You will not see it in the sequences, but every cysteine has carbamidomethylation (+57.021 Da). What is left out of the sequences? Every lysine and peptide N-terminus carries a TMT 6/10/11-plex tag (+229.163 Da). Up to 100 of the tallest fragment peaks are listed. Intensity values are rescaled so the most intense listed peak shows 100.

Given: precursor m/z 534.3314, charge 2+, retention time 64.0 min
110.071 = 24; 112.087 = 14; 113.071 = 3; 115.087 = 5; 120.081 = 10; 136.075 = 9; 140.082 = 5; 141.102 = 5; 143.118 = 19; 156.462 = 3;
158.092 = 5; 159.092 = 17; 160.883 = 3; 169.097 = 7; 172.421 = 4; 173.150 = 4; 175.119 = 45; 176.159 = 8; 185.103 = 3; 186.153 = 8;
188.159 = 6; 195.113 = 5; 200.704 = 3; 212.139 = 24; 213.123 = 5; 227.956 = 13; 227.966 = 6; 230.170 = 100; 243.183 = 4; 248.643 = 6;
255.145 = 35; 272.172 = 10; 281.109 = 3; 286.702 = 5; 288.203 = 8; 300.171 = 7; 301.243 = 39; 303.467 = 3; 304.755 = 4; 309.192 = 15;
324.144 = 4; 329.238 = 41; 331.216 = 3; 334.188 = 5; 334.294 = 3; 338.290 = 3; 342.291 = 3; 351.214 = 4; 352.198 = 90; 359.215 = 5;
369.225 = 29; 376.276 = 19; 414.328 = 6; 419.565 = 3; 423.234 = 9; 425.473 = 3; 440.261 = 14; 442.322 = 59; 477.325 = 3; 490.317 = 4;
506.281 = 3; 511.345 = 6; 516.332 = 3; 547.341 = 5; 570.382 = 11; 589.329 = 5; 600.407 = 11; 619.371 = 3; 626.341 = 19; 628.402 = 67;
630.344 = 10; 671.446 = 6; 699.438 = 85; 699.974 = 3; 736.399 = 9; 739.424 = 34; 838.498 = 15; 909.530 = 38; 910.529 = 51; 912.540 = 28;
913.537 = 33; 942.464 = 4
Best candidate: VLWAPPR 99%
Modifications: only the fixed ones
Theoretical neutral mass: 1066.6490 Da
Mass error: -0.7 ppm
Cleavages seen: 6 of 6
Neutral mass: 1066.648 Da
Order taken from the database: none
What each peak is: R-NH3 immonium = 112.087; AP-CO internal = 141.102; y(1)-NH3 = 158.092; W immonium = 159.092; AP internal = 169.097; y(1) = 175.119; PP internal = 195.113; tag ion = 230.170; y(2)-NH3 = 255.145; y(2) = 272.172; LW internal = 300.171; a(1) = 301.243; b(1) = 329.238; y(3)-H2O = 351.214; y(3)-NH3 = 352.198; y(3) = 369.225; a(2) = 414.328; y(4)-NH3 = 423.234; y(4) = 440.261; b(2) = 442.322; a(3) = 600.407; y(5) = 626.341; b(3) = 628.402; a(4) = 671.446; b(4) = 699.438; y(6) = 739.424

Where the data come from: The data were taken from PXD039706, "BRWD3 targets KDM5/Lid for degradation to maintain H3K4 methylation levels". The sample material stems from Drosophila melanogaster. Experimental condition: material: embryos; time: 18-24 h after egg laying; extract: anti-HA immunoprecipitation; mixed conditions: BRWD3-HA IP and Oregon-R control IP, 3 replicates each. Proteins were subjected to digestion with trypsin. Instrument: Orbitrap Fusion (fragmentation by HCD).